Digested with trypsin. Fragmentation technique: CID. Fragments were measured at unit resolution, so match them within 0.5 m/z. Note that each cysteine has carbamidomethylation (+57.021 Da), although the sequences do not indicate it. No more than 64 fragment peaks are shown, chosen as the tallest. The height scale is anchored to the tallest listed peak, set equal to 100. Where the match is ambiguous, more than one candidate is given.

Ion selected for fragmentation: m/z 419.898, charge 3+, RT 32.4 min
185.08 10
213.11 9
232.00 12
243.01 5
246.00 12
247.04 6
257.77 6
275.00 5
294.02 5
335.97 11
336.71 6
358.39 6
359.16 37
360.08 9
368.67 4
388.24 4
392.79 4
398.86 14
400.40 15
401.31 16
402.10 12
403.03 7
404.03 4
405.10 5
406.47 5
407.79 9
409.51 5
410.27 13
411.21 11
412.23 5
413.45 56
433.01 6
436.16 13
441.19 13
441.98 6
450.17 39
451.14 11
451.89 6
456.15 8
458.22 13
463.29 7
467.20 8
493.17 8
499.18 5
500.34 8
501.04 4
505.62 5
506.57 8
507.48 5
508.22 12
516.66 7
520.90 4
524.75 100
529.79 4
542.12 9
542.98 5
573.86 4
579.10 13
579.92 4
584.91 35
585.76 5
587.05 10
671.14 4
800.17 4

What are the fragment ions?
[(413.45, "precursor-H2O+++"), (450.17, "b8++"), (359.16, "y3"), (458.22, "y4"), (441.19, "y4-NH3 or b8-H2O++"), (508.22, "y9++"), (246.00, "y2"), (335.97, "b6++"), (542.12, "b5 or b10++"), (360.08, "y3 M+1"), (506.57, "b9++"), (294.02, "y5++"), (243.01, "b2"), (800.17, "b7"), (671.14, "b6")]

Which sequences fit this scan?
{"NKEGIEEVIAR": "probable"}

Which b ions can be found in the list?
b2, b6, b7, b8 and b9.

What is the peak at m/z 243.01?
The peak at m/z 243.01 is the ion b2, which here means the first 2 residues (NK), charge 1+.

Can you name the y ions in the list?
y2, y3, y4, y5 and y9.